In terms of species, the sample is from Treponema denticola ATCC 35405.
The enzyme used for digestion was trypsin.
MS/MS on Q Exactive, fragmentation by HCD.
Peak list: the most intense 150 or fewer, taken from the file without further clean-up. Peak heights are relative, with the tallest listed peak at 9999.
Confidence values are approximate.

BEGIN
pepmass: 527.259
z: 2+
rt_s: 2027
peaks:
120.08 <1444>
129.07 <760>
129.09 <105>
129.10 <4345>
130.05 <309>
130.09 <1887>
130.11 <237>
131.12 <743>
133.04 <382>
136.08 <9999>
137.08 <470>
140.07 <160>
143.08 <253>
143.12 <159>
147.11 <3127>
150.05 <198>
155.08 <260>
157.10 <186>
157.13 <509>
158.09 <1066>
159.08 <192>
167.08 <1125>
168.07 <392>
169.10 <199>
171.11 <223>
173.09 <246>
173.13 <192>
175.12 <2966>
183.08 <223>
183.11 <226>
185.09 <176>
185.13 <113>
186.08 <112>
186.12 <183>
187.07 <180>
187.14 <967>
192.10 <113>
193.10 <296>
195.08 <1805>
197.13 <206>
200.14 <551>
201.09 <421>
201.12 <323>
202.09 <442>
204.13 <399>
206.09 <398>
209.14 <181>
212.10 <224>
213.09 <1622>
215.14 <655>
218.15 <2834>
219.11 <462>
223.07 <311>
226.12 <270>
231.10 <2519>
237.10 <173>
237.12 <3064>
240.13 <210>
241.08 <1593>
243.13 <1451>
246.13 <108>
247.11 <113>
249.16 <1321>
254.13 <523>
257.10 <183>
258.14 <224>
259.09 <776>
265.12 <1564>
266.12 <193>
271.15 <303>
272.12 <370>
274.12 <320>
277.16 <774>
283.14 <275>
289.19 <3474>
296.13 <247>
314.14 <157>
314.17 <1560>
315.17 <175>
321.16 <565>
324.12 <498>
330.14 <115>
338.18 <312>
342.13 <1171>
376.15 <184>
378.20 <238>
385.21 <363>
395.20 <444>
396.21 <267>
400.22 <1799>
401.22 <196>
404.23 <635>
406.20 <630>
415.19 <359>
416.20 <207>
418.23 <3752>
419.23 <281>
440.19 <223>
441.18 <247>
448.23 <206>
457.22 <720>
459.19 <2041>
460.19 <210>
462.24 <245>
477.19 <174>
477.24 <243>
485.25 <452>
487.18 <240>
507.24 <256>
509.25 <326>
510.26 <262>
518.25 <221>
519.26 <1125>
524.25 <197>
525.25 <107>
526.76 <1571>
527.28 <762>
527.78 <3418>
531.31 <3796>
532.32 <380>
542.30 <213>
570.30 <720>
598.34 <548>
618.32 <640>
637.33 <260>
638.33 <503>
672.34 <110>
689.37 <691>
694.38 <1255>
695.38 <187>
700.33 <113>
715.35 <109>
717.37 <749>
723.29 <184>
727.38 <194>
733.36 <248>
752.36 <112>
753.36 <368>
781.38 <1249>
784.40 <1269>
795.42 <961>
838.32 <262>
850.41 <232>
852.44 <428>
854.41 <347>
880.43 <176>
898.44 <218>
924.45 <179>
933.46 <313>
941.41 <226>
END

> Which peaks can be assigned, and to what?
147.11 [y1 +K]; 218.15 [y2 +A]; 289.19 [y3 +A]; 418.23 [y4 +E]; 531.31 [y5 +I]; 694.38 [y6 +Y]; 795.42 [y7 +T]; 259.09 [b2 +EE]; 129.10 [y1-H2O]; 130.09 [y1-NH3]; 200.14 [y2-H2O]; 201.12 [y2-NH3]; 400.22 [y4-H2O]; 241.08 [b2-H2O]; 342.13 [b3-H2O]; 231.10 [a2]; 143.08 [internal AA]; 173.09 [internal EA-CO]; 183.08 [internal EA-H2O]; 201.09 [internal EA]; 215.14 [internal IE-CO]; 237.12 [internal TY-CO]; 243.13 [internal IE]; 247.11 [internal TY-H2O]; 249.16 [internal YI-CO]; 265.12 [internal TY]; 272.12 [internal EAA]; 277.16 [internal YI]; 314.17 [internal IEA]; 378.20 [internal TYI]; 385.21 [internal IEAA]; 406.20 [internal YIE]; 477.24 [internal YIEA]; 507.24 [internal ETYI]; 136.08 [immonium Y]; 130.11 [y1-H2O iso1]; 137.08 [immonium Y iso1]; 266.12 [internal TY iso1]; 315.17 [internal IEA iso1]; 401.22 [y4-H2O iso1]; 419.23 [y4 iso1]; 532.32 [y5 iso1]; 695.38 [y6 iso1]

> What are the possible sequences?
EETYIEAAK
Est. probability: 99%

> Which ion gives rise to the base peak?
m/z 136.08 corresponds to immonium Y, i.e. the immonium ion of tyrosine.

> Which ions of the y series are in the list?
y1, y2, y3, y4, y5, y6 and y7.

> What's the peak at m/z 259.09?
The signal at m/z 259.09 is annotated b2: the first 2 residues (EE), charge 1+.